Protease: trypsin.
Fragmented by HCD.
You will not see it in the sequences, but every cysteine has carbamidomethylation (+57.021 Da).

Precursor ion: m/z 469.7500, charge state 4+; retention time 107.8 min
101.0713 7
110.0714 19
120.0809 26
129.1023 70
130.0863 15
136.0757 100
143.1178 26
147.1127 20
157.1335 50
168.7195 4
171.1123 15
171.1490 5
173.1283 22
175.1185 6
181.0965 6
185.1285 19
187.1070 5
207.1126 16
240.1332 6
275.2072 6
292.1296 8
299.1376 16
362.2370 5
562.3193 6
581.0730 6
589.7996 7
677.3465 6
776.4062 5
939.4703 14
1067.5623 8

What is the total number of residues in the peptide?
16 amino acid residues.

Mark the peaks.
{"147.1127": "y1+", "275.2072": "y2+", "362.2370": "y3+", "562.3193": "y5+", "677.3465": "y6+", "776.4062": "y7+", "939.4703": "y8+", "1067.5623": "y9+", "185.1285": "b2+", "129.1023": "y1-H2O+", "130.0863": "y1-NH3+", "589.7996": "y10-NH3++", "157.1335": "a2+", "143.1178": "int VA-CO", "171.1123": "int VA", "292.1296": "int YQ", "101.0713": "imm Q", "136.0757": "imm Y"}

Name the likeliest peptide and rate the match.
ALVAYYQKYVDEASKK
Match probability: 0.99
Alternative assignments: none

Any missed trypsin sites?
Missed cleavages: 2; C-terminal to K8 and K15.